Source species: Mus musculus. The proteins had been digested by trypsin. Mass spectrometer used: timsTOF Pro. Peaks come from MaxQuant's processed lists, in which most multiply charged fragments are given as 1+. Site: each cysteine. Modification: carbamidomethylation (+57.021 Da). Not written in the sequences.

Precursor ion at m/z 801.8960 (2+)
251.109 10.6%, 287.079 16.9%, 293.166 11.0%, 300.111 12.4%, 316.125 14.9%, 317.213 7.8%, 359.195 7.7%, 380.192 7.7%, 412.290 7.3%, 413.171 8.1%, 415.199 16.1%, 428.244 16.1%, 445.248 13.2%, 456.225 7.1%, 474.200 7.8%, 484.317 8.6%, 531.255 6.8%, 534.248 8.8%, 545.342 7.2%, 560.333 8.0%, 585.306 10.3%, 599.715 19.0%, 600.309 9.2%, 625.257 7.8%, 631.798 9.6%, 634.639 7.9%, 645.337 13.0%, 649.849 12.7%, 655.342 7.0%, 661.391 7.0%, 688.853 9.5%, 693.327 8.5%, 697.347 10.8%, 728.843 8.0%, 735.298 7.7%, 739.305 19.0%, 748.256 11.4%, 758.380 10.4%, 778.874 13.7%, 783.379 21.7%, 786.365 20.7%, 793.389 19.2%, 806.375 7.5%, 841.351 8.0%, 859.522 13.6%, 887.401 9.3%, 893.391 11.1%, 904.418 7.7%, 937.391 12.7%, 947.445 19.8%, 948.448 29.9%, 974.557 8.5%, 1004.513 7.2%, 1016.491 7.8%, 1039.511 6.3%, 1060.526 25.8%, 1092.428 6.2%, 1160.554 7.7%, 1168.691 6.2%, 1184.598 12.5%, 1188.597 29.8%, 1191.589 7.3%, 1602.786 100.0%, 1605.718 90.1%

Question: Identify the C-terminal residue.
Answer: Residue: lysine (K).

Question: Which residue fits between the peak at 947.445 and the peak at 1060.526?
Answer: The gap is 113.081, which matches leucine or isoleucine (L/I), residue mass 113.084.

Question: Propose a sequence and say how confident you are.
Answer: SPMVQIYELEEHK (0.99)

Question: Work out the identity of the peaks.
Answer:
  415.199 b4
  655.342 y5
  728.843 b12(2+)
  758.380 y12(2+)
  793.389 p-17(2+)
  947.445 y7
  948.448 b8
  1060.526 y8
  1188.597 y9
  1602.786 p